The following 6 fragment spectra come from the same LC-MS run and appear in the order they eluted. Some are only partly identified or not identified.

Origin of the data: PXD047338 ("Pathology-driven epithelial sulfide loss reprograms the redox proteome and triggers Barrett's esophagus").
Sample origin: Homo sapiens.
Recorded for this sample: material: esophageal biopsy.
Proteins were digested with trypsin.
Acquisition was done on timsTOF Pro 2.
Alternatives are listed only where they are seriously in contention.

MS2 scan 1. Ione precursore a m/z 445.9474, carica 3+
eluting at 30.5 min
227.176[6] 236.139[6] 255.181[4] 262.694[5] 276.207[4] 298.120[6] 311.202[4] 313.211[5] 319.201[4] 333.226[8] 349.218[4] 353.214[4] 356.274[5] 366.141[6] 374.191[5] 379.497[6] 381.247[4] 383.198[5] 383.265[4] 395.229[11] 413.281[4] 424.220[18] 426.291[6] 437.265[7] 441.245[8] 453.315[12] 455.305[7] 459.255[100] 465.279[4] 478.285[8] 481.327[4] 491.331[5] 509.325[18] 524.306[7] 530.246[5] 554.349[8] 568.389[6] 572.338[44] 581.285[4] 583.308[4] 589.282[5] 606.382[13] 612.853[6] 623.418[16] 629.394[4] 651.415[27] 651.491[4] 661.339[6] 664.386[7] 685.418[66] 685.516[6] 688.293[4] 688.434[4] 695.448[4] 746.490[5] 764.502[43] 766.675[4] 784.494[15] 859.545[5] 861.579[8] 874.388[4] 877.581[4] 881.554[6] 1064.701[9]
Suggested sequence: KKPTPVLLPQSK (90%)
Mods: none | Molecular formula: C62H110N16O16 | Error: -6.1 ppm
Ions assigned:
227.176[6][int. LL] 236.139[6][unassigned] 255.181[4][unassigned] 262.694[5][unassigned] 276.207[4][unassigned] 298.120[6][unassigned] 311.202[4][unassigned] 313.211[5][unassigned] 319.201[4][unassigned] 333.226[8][unassigned] 349.218[4][unassigned] 353.214[4][unassigned] 356.274[5][unassigned] 366.141[6][unassigned] 374.191[5][unassigned] 379.497[6][unassigned] 381.247[4][unassigned] 383.198[5][unassigned] 383.265[4][unassigned] 395.229[11][int. PTPV] 413.281[4][unassigned] 424.220[18][unassigned] 426.291[6][unassigned] 437.265[7][unassigned] 441.245[8][y4-H2O] 453.315[12][unassigned] 455.305[7][b4] 459.255[100][y4] 465.279[4][unassigned] 478.285[8][unassigned] 481.327[4][unassigned] 491.331[5][unassigned] 509.325[18][unassigned] 524.306[7][unassigned] 530.246[5][unassigned] 554.349[8][unassigned] 568.389[6][unassigned] 572.338[44][y5] 581.285[4][unassigned] 583.308[4][unassigned] 589.282[5][unassigned] 606.382[13][unassigned] 612.853[6][unassigned] 623.418[16][a6] 629.394[4][unassigned] 651.415[27][b6] 651.491[4][unassigned] 661.339[6][unassigned] 664.386[7][unassigned] 685.418[66][y6] 685.516[6][unassigned] 688.293[4][unassigned] 688.434[4][unassigned] 695.448[4][unassigned] 746.490[5][b7-H2O] 764.502[43][b7] 766.675[4][unassigned] 784.494[15][y7] 859.545[5][unassigned] 861.579[8][unassigned] 874.388[4][unassigned] 877.581[4][b8] 881.554[6][y8] 1064.701[9][unassigned]

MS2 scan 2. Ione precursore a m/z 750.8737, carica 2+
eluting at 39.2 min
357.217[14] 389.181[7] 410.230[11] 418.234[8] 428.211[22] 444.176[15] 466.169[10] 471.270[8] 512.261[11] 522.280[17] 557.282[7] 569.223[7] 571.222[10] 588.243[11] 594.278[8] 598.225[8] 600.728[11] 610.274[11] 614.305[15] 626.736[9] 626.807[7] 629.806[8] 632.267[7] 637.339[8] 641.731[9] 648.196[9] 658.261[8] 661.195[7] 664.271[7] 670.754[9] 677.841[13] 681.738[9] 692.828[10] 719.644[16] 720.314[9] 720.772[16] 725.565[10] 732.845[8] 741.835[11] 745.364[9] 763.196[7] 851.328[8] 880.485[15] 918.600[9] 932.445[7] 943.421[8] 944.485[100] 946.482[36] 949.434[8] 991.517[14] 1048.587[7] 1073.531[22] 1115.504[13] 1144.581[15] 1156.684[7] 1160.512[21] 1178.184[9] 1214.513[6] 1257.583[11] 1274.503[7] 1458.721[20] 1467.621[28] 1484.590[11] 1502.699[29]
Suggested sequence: ELNAEPSQM[Oxidation]QIPK (90%)
Mods: oxidation on M9 | Molecular formula: C63H105N17O23S | Error: +2.6 ppm
Ions assigned:
357.217[14][unassigned] 389.181[7][unassigned] 410.230[11][unassigned] 418.234[8][unassigned] 428.211[22][b4] 444.176[15][unassigned] 466.169[10][unassigned] 471.270[8][unassigned] 512.261[11][unassigned] 522.280[17][unassigned] 557.282[7][unassigned] 569.223[7][unassigned] 571.222[10][unassigned] 588.243[11][int. PSQM[Oxidation]Q] 594.278[8][unassigned] 598.225[8][unassigned] 600.728[11][unassigned] 610.274[11][unassigned] 614.305[15][unassigned] 626.736[9][unassigned] 626.807[7][unassigned] 629.806[8][y11++] 632.267[7][unassigned] 637.339[8][unassigned] 641.731[9][unassigned] 648.196[9][unassigned] 658.261[8][unassigned] 661.195[7][unassigned] 664.271[7][unassigned] 670.754[9][unassigned] 677.841[13][y12-NH3++] 681.738[9][unassigned] 692.828[10][unassigned] 719.644[16][unassigned] 720.314[9][unassigned] 720.772[16][unassigned] 725.565[10][unassigned] 732.845[8][unassigned] 741.835[11][unassigned] 745.364[9][unassigned] 763.196[7][unassigned] 851.328[8][unassigned] 880.485[15][y8-CH4SO] 918.600[9][unassigned] 932.445[7][unassigned] 943.421[8][unassigned] 944.485[100][y8] 946.482[36][unassigned] 949.434[8][unassigned] 991.517[14][unassigned] 1048.587[7][unassigned] 1073.531[22][y9] 1115.504[13][unassigned] 1144.581[15][y10] 1156.684[7][unassigned] 1160.512[21][unassigned] 1178.184[9][unassigned] 1214.513[6][unassigned] 1257.583[11][b11] 1274.503[7][unassigned] 1458.721[20][unassigned] 1467.621[28][unassigned] 1484.590[11][unassigned] 1502.699[29][unassigned]

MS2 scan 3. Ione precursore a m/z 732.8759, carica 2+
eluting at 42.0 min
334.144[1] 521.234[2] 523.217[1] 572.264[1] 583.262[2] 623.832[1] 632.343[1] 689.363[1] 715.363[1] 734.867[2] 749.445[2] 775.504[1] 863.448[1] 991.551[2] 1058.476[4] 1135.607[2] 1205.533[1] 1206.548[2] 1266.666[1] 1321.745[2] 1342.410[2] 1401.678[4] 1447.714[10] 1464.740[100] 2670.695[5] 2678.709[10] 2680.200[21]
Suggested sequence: SNQGSKDLNNFIK (90%)
Mods: none | Molecular formula: C62H101N19O22 | Error: +0.3 ppm
Ions assigned:
334.144[1][unassigned] 521.234[2][b10-NH3++] 523.217[1][unassigned] 572.264[1][unassigned] 583.262[2][unassigned] 623.832[1][y11-NH3++] 632.343[1][y11++] 689.363[1][y12++] 715.363[1][unassigned] 734.867[2][unassigned] 749.445[2][unassigned] 775.504[1][unassigned] 863.448[1][y7] 991.551[2][y8] 1058.476[4][b10] 1135.607[2][y10] 1205.533[1][b11] 1206.548[2][unassigned] 1266.666[1][unassigned] 1321.745[2][unassigned] 1342.410[2][unassigned] 1401.678[4][unassigned] 1447.714[10][unassigned] 1464.740[100][precursor] 2670.695[5][unassigned] 2678.709[10][unassigned] 2680.200[21][unassigned]

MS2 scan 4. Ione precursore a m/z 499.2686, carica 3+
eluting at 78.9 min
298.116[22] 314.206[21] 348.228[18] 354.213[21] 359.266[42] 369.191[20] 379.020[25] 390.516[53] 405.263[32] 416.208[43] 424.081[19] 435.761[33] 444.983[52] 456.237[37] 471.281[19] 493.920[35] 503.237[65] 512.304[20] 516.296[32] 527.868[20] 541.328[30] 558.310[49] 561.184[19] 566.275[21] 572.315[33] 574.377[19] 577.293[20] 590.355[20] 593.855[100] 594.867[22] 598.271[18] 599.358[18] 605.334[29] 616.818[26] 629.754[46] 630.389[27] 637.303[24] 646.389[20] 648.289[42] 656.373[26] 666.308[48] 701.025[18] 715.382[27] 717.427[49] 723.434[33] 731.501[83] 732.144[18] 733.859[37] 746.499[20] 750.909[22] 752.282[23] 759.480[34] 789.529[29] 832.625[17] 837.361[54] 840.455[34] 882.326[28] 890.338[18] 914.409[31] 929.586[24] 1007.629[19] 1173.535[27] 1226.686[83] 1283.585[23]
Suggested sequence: GKFILSIAYSPDGK (90%)
Mods: none | Molecular formula: C70H110N16O20 | Error: -16.2 ppm
Ions assigned:
298.116[22][unassigned] 314.206[21][unassigned] 348.228[18][unassigned] 354.213[21][unassigned] 359.266[42][unassigned] 369.191[20][unassigned] 379.020[25][unassigned] 390.516[53][unassigned] 405.263[32][unassigned] 416.208[43][y4] 424.081[19][unassigned] 435.761[33][unassigned] 444.983[52][unassigned] 456.237[37][unassigned] 471.281[19][unassigned] 493.920[35][unassigned] 503.237[65][y5] 512.304[20][unassigned] 516.296[32][unassigned] 527.868[20][unassigned] 541.328[30][unassigned] 558.310[49][unassigned] 561.184[19][unassigned] 566.275[21][unassigned] 572.315[33][unassigned] 574.377[19][unassigned] 577.293[20][unassigned] 590.355[20][unassigned] 593.855[100][unassigned] 594.867[22][unassigned] 598.271[18][unassigned] 599.358[18][unassigned] 605.334[29][unassigned] 616.818[26][unassigned] 629.754[46][unassigned] 630.389[27][unassigned] 637.303[24][unassigned] 646.389[20][b6] 648.289[42][y6-H2O] 656.373[26][unassigned] 666.308[48][y6] 701.025[18][unassigned] 715.382[27][unassigned] 717.427[49][unassigned] 723.434[33][unassigned] 731.501[83][unassigned] 732.144[18][unassigned] 733.859[37][unassigned] 746.499[20][unassigned] 750.909[22][unassigned] 752.282[23][unassigned] 759.480[34][b7] 789.529[29][unassigned] 832.625[17][unassigned] 837.361[54][unassigned] 840.455[34][unassigned] 882.326[28][unassigned] 890.338[18][unassigned] 914.409[31][unassigned] 929.586[24][unassigned] 1007.629[19][unassigned] 1173.535[27][unassigned] 1226.686[83][unassigned] 1283.585[23][unassigned]

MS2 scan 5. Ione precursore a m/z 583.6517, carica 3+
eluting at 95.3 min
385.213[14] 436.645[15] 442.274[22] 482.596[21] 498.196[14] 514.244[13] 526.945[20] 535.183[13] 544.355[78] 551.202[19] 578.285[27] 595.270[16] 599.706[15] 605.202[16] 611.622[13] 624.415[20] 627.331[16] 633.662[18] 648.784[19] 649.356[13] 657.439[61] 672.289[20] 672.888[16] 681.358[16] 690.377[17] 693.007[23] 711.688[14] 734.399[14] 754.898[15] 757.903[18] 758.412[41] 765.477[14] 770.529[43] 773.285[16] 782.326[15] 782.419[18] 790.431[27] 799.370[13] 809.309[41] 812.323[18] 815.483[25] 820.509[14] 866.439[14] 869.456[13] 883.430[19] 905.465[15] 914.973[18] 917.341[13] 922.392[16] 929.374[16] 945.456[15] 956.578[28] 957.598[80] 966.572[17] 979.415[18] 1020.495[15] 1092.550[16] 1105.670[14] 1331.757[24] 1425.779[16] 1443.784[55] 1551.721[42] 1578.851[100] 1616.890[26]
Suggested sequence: AVAEM[Oxidation]QFGELLAAVRK (90%)
Mods: oxidation on M5 | Molecular formula: C77H129N21O23S | Error: +2.4 ppm
Ions assigned:
385.213[14][unassigned] 436.645[15][unassigned] 442.274[22][unassigned] 482.596[21][unassigned] 498.196[14][unassigned] 514.244[13][unassigned] 526.945[20][y14+++] 535.183[13][unassigned] 544.355[78][y5] 551.202[19][unassigned] 578.285[27][unassigned] 595.270[16][unassigned] 599.706[15][unassigned] 605.202[16][unassigned] 611.622[13][unassigned] 624.415[20][unassigned] 627.331[16][unassigned] 633.662[18][unassigned] 648.784[19][unassigned] 649.356[13][unassigned] 657.439[61][y6] 672.289[20][unassigned] 672.888[16][unassigned] 681.358[16][y12-NH3++] 690.377[17][unassigned] 693.007[23][unassigned] 711.688[14][unassigned] 734.399[14][unassigned] 754.898[15][unassigned] 757.903[18][unassigned] 758.412[41][unassigned] 765.477[14][unassigned] 770.529[43][y7] 773.285[16][unassigned] 782.326[15][unassigned] 782.419[18][unassigned] 790.431[27][unassigned] 799.370[13][unassigned] 809.309[41][unassigned] 812.323[18][unassigned] 815.483[25][unassigned] 820.509[14][unassigned] 866.439[14][unassigned] 869.456[13][unassigned] 883.430[19][unassigned] 905.465[15][unassigned] 914.973[18][unassigned] 917.341[13][unassigned] 922.392[16][unassigned] 929.374[16][unassigned] 945.456[15][unassigned] 956.578[28][y9] 957.598[80][unassigned] 966.572[17][unassigned] 979.415[18][b9] 1020.495[15][unassigned] 1092.550[16][unassigned] 1105.670[14][unassigned] 1331.757[24][unassigned] 1425.779[16][unassigned] 1443.784[55][y13-CH4SO] 1551.721[42][unassigned] 1578.851[100][y14] 1616.890[26][unassigned]

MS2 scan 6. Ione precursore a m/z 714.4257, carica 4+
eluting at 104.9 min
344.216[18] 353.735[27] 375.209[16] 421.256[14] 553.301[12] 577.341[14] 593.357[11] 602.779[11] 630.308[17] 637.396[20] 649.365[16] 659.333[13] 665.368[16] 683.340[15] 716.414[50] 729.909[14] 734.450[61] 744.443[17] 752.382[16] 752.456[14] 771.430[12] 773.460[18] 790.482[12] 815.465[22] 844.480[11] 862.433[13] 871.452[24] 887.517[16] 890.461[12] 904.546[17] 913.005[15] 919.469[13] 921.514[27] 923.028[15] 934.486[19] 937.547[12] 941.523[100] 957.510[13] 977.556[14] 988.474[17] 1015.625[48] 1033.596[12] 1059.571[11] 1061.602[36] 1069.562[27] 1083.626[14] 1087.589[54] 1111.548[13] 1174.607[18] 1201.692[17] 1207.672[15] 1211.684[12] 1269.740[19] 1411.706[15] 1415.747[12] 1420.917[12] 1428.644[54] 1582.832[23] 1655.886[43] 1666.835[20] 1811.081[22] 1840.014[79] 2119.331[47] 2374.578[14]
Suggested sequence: SKKPPPVPALPSKLPTFGAPEQLVDLK (60%)
Ions assigned:
344.216[18][unassigned] 353.735[27][unassigned] 375.209[16][unassigned] 421.256[14][unassigned] 553.301[12][unassigned] 577.341[14][unassigned] 593.357[11][unassigned] 602.779[11][unassigned] 630.308[17][unassigned] 637.396[20][unassigned] 649.365[16][unassigned] 659.333[13][unassigned] 665.368[16][unassigned] 683.340[15][unassigned] 716.414[50][unassigned] 729.909[14][unassigned] 734.450[61][b7] 744.443[17][unassigned] 752.382[16][unassigned] 752.456[14][unassigned] 771.430[12][unassigned] 773.460[18][unassigned] 790.482[12][unassigned] 815.465[22][unassigned] 844.480[11][y7] 862.433[13][unassigned] 871.452[24][unassigned] 887.517[16][unassigned] 890.461[12][unassigned] 904.546[17][unassigned] 913.005[15][unassigned] 919.469[13][unassigned] 921.514[27][unassigned] 923.028[15][unassigned] 934.486[19][unassigned] 937.547[12][unassigned] 941.523[100][y8] 957.510[13][unassigned] 977.556[14][unassigned] 988.474[17][unassigned] 1015.625[48][b10] 1033.596[12][unassigned] 1059.571[11][unassigned] 1061.602[36][b21-H2O++] 1069.562[27][unassigned] 1083.626[14][unassigned] 1087.589[54][unassigned] 1111.548[13][unassigned] 1174.607[18][unassigned] 1201.692[17][unassigned] 1207.672[15][y23++] 1211.684[12][unassigned] 1269.740[19][unassigned] 1411.706[15][unassigned] 1415.747[12][unassigned] 1420.917[12][unassigned] 1428.644[54][unassigned] 1582.832[23][unassigned] 1655.886[43][unassigned] 1666.835[20][unassigned] 1811.081[22][unassigned] 1840.014[79][y17] 2119.331[47][unassigned] 2374.578[14][unassigned]